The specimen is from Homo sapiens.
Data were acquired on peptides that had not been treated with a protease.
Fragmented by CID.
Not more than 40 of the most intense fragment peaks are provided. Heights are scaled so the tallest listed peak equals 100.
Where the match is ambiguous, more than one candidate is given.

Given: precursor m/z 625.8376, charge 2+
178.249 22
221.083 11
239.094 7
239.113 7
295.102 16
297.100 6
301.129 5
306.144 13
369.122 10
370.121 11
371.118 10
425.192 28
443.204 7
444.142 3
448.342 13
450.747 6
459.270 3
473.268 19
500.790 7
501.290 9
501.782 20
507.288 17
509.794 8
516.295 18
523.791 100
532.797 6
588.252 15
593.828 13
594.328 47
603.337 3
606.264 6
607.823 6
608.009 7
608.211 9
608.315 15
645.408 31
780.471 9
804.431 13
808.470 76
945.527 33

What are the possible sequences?
  RVYLLYHTW (0.99)

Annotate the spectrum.
239.113 internal HT, 301.129 internal YH, 306.144 y2, 425.192 y3-H2O, 443.204 y3, 473.268 b7++, 523.791 b8++, 588.252 y4-H2O, 606.264 y4, 645.408 b5, 780.471 a6, 808.470 b6, 945.527 b7